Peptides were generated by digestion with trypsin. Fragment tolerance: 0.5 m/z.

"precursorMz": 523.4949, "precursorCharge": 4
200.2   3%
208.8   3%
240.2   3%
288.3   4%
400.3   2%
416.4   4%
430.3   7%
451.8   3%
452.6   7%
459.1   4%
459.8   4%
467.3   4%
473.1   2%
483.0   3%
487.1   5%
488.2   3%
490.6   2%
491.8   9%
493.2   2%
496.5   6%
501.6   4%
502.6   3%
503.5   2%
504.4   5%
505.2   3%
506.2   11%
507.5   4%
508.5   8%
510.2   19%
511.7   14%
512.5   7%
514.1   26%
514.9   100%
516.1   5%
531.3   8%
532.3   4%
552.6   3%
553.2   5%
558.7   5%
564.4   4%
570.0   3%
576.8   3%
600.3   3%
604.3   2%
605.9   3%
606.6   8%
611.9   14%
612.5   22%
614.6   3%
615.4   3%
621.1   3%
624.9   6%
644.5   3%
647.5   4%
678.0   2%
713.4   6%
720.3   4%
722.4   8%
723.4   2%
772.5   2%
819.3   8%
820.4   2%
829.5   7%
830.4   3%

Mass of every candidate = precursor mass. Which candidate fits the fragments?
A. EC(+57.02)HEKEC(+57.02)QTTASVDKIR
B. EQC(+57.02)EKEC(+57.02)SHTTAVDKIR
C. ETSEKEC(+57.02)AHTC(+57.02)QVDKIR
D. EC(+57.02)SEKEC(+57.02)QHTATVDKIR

The answer is B.

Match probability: 99%
Fragment ions:
- y2, 288.3
- y3, 416.4
- y4, 531.3
- y15^3+, 611.9
- b12-H2O^2+, 722.4